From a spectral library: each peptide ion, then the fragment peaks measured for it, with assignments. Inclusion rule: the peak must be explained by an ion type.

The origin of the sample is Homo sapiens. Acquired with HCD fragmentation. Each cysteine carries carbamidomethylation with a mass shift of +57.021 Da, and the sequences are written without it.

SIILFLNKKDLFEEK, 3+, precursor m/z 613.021
1) 102.0554 <7%> imm E
2) 120.0810 <44%> imm F
3) 129.1023 <41%> y1-H2O
4) 130.0863 <9%> y1-NH3
5) 147.1127 <13%> y1
6) 173.1284 <100%> a2
7) 183.1127 <3%> b2-H2O
8) 199.1804 <19%> internal II-CO
9) 200.1395 <2%> internal LN-CO
10) 201.1232 <32%> b2
11) 227.1751 <15%> internal II
12) 228.1344 <3%> internal LN
13) 229.1187 <2%> internal DL
14) 233.1646 <13%> internal LF-CO
15) 258.1445 <13%> y2-H2O
16) 261.1594 <10%> internal LF
17) 276.1550 <8%> y2
18) 314.2079 <5%> b3
19) 374.2431 <5%> internal ILF
20) 387.1868 <4%> y3-H2O
21) 552.2670 <4%> y4
22) 575.8074 <3%> y9++
23) 632.3531 <5%> y10++
24) 665.3517 <5%> y5
25) 705.8846 <10%> y11++
26) 762.4314 <8%> y12++
27) 780.3781 <6%> y6
28) 818.9668 <4%> y13++
29) 819.4729 <5%> y13++ isotope
30) 890.4543 <2%> y7-H2O
31) 908.4710 <7%> y7
32) 1036.5690 <4%> y8
33) 1150.6061 <5%> y9
Assignment confidence: 99%